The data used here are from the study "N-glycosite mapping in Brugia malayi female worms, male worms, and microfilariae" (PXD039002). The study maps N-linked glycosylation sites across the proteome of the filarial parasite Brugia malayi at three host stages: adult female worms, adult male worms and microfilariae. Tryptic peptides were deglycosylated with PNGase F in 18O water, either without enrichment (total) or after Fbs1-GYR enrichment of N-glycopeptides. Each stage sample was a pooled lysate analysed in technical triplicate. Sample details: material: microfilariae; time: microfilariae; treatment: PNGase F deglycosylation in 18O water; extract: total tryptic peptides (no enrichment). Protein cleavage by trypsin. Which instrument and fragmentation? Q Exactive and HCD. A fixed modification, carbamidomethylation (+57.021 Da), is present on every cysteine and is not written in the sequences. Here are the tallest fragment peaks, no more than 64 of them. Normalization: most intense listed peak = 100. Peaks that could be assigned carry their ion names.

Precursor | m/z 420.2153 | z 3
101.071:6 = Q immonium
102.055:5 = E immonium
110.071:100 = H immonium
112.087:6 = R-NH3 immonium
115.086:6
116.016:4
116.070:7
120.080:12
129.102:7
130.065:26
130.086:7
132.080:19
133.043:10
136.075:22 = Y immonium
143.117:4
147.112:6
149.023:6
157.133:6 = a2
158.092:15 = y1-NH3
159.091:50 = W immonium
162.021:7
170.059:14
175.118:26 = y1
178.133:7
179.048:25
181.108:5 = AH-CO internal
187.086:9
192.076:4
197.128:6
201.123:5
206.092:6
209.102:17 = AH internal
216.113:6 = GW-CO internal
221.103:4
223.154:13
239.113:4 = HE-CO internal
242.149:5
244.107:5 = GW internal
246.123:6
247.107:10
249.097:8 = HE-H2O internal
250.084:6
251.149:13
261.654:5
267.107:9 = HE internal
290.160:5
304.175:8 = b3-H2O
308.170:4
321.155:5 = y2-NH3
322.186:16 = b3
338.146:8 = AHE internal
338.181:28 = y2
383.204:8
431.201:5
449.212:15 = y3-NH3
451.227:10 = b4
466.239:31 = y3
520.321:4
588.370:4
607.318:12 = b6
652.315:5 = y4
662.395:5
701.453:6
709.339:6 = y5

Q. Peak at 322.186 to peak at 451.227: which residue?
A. Measured gap 129.041 versus residue mass 129.043: a match to glutamate (E).

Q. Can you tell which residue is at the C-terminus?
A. R, arginine.

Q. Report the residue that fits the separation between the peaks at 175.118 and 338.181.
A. Gap: 163.063 | Match: tyrosine (Y) | Residue mass: 163.063

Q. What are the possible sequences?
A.
1. LAHEVGWQYR [99%]

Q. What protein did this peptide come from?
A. Large ribosomal subunit protein uL13 (Bma-rpl-16, A0A4E9EZ41), residues 142 to 151.